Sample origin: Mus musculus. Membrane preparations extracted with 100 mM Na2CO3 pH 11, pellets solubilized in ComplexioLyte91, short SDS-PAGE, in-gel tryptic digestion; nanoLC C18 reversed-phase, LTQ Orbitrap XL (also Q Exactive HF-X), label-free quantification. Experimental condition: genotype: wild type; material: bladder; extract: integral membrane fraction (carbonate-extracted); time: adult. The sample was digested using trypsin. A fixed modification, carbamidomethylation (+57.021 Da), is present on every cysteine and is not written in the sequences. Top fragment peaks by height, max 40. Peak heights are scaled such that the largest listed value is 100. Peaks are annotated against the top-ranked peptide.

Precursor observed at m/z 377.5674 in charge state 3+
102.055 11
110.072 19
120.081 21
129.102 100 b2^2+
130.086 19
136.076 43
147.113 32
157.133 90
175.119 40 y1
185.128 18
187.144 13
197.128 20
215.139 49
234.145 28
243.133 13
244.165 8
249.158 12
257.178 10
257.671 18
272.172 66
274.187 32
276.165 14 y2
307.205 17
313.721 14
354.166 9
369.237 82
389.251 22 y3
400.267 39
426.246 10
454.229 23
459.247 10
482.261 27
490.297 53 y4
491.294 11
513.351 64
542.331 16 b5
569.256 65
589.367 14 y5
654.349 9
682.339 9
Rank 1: KKDAVVTITR [99%]
Monoisotopic mass: 1129.6819 Da | Error: -1.4 ppm | Bond coverage: 6 of 9 | Order taken from the database: D3-V5